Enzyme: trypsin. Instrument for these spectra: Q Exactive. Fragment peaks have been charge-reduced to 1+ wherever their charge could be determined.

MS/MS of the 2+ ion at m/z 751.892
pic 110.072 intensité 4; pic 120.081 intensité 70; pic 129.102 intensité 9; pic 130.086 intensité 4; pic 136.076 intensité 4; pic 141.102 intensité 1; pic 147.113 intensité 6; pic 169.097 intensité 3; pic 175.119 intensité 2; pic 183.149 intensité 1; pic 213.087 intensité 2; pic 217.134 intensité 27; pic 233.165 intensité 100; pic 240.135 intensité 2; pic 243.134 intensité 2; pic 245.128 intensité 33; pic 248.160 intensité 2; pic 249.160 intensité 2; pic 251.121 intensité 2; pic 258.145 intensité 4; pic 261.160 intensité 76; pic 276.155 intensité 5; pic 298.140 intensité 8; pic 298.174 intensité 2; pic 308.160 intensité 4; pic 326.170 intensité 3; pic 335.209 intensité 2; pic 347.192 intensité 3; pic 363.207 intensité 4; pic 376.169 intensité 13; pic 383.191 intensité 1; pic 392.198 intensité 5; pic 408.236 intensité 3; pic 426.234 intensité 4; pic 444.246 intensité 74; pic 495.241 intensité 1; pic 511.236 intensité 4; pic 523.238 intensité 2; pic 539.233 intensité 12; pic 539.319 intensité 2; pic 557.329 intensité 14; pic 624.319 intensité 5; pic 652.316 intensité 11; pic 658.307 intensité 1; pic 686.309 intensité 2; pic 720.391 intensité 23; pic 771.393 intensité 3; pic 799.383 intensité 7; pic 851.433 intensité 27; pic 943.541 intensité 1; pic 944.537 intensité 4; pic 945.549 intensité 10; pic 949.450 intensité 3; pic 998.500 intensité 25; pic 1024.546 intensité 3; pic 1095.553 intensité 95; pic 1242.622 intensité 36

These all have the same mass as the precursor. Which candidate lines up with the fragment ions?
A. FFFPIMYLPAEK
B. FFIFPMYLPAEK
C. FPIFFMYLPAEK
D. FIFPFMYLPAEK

Option: D; peptide: FIFPFMYLPAEK.

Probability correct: 0.99
Annotation: y1 = 147.11, y2 = 276.16, y3 = 347.19, y4 = 444.25, y5 = 557.33, y6 = 720.39, y7 = 851.43, y8 = 998.50, y9 = 1095.55, y10 = 1242.62, b2 = 261.16, y1-H2O = 129.10, y1-NH3 = 130.09, y2-H2O = 258.15, y4-H2O = 426.23, y5-H2O = 539.32, a2 = 233.17, int. PA-CO = 141.10, int. PA = 169.10, int. FP-CO = 217.13, int. FP = 245.13, int. PAE = 298.14, int. PFM = 376.17, int. FPF = 392.20, int. FPFM = 523.24, int. PFMY = 539.23, int. PFMYL = 652.32, immonium F = 120.08, immonium Y = 136.08